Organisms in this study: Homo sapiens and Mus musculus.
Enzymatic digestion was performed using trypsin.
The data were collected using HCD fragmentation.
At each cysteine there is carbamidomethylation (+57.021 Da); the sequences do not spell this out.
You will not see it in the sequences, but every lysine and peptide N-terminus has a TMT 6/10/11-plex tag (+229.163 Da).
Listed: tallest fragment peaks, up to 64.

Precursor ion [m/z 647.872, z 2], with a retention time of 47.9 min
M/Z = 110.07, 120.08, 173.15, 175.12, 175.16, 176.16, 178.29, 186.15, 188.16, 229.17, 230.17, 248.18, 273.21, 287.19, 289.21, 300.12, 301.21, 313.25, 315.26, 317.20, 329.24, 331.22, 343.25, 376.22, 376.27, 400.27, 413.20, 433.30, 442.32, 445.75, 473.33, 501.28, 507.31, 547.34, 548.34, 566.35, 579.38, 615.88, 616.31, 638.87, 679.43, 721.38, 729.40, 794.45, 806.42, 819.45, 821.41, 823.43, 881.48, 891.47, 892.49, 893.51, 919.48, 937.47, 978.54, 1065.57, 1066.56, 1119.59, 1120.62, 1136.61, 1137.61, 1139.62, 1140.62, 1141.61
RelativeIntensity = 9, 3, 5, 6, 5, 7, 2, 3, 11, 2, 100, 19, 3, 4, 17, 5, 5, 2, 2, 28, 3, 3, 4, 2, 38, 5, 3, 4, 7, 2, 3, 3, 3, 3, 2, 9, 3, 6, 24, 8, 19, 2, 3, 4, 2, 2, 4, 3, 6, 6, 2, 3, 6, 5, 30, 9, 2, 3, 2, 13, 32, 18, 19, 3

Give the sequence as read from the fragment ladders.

Since the precursor at m/z 647.872 has charge 2+, its neutral mass is 1293.729 Da.

y series | from C-terminus | start H2O + H+ (19.018):
y1 376.27: +357.25 = K(+229.16)
y2 566.35: +190.08 = W(+3.99)
y3 679.43: +113.08 = L/I
y4 794.45: +115.02 = D
y5 881.48: +87.03 = S
y6 978.54: +97.06 = P
How far from the last y ion to MH+? 316.20 = S with the terminal +229.16

b ladder as read from the N-terminus, with a proton (1.007) as the base:
b1 317.20: +316.19 = S with the terminal +229.16
b3 501.28: +184.08 = a gap (could be P + S, in either order)
b4 616.31: +115.03 = D
b5 729.40: +113.09 = L/I
b6 919.48: +190.08 = W(+3.99)
Whole peptide (MH+, less water) minus the last b ion: 357.25 = K(+229.16)

The matched sequence, SPSDLW(kyn)K, has a theoretical mass of 1293.733 Da. Caveat: nothing in these steps tells L from I.

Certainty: very likely
Matched peaks:
y1	376.27
y2	566.35
y3	679.43
y4	794.45
y5	881.48
y6	978.54
b1	317.20
b3	501.28
b4	616.31
b5	729.40
b6	919.48
y2-H2O	548.34
a1	289.21
a6	891.47
p-H2O(2+)	638.87
int. PSD	300.12
int. PSDL	413.20
cleaved tag	230.17